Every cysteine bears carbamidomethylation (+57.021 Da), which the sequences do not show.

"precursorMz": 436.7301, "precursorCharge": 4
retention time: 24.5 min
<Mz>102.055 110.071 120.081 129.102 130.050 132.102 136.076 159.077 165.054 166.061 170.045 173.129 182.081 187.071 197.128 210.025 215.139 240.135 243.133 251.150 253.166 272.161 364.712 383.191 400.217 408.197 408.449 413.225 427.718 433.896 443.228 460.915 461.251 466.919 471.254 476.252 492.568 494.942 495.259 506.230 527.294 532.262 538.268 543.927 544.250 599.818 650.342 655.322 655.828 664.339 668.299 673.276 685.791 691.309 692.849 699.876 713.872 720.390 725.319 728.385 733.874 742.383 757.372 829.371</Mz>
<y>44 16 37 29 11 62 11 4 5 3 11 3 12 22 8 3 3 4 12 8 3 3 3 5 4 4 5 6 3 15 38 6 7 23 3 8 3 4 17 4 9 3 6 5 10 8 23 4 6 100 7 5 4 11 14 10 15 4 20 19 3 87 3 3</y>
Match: LRQEKGGSRGEEVGEL (prob. 0.90)
PTMs: none | Molecular formula: C71H122N24O27 | Theoretical neutral mass: 1742.8911 Da | Intensity explained: 52% | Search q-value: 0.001 | Taxon: Homo sapiens | Termini: one end was not made by the enzyme | Order not shown by the fragments: L1-E4, K5-E11
Peak labels: immonium E at 102.055 | y1 at 132.102 | internal GE-CO at 159.077 | internal GE at 187.071 | y2-H2O at 243.133 | b2-NH3 at 253.166 | b11+++ at 400.217 | b12+++ at 443.228 | b13+++ at 476.252 | b14+++ at 495.259 | b4 at 527.294 | b15+++ at 538.268 | b11++ at 599.818 | b12-NH3++ at 655.828 | b12++ at 664.339 | b13++ at 713.872 | b14-NH3++ at 733.874 | b14++ at 742.383

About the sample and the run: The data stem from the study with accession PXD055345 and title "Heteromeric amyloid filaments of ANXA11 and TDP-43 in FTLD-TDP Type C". The sample analysed here came from Homo sapiens. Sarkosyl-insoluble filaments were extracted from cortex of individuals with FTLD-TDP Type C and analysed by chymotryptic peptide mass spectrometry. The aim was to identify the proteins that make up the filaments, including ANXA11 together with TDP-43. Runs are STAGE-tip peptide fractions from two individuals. Sample details: material: prefrontal cortex, sarkosyl-insoluble filament extract; clinical group: FTLD-TDP type C; extract: sarkosyl-insoluble, chymotrypsin digest; fraction: 1. The protein sample was treated with chymotrypsin for digestion. For these measurements the instrument was Q Exactive Plus and fragmentation was done by HCD.